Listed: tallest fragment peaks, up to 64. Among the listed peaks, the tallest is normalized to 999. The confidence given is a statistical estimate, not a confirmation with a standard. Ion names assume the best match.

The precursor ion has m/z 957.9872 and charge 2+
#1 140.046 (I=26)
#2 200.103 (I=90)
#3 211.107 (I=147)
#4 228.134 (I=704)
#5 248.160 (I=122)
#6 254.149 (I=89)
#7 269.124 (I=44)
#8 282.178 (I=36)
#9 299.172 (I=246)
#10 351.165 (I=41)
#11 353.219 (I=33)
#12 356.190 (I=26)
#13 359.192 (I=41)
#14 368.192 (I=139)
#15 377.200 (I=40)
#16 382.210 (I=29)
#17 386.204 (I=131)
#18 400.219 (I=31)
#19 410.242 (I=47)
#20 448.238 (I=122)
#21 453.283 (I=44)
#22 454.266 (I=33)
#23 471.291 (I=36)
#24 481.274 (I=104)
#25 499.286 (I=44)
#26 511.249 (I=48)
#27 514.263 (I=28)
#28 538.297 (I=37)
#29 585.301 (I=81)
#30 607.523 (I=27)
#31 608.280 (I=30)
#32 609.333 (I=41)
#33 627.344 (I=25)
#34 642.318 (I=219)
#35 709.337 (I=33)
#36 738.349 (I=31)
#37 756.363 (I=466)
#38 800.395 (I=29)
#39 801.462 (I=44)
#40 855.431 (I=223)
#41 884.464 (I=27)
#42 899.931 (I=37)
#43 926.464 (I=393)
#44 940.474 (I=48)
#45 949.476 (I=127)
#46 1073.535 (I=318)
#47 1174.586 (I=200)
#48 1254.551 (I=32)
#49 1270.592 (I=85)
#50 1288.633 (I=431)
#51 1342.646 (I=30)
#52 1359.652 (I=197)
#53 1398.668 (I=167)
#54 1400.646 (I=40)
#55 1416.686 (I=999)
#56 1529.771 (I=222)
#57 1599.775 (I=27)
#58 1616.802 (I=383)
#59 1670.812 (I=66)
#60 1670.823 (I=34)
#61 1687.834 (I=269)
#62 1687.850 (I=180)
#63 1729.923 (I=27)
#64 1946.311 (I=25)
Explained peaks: y2 +TK 248.160, y3 +E 377.200, y4 +A 448.238, y5 +H 585.301, y6 +G 642.318, y7 +N 756.363, y8 +V 855.431, y9 +A 926.464, y10 +F 1073.535, y11 +T 1174.586, y12 +N 1288.633, y13 +A 1359.652, y14 +G 1416.686, y15 +L 1529.771, y16 +S 1616.802, y17 +A 1687.834, b2 +VQ 228.134, b3 +A 299.172, b4 +S 386.204, b5 +L 499.286, b7 +GA 627.344, y3-H2O 359.192, y7-H2O 738.349, y13-NH3 1342.646, y14-H2O 1398.668, y16-NH3 1599.775, y16-NH3^2 800.395, y17-NH3 1670.812, y18-NH3^2 899.931, b2-NH3 211.107, b4-H2O 368.192, b5-H2O 481.274, b6-H2O 538.297, b7-H2O 609.333, a5 471.291, p-NH3^2 949.476, internal QA 200.103, internal LGAN 356.190, internal QASL 400.219
Proposed peptide: VQASLGANTFAVNGHAETK (near certain)
PTMs: none
Theoretical neutral mass: 1913.9595 Da
Precursor mass error: +0.2 ppm
Organism: Nematostella vectensis
Neutral mass: 1913.960 Da

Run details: The sample comes from Nematostella vectensis. Proteolysis was carried out with trypsin. Data acquired on Q Exactive. Fragments with a clear isotope pattern were recalculated as singly charged ions.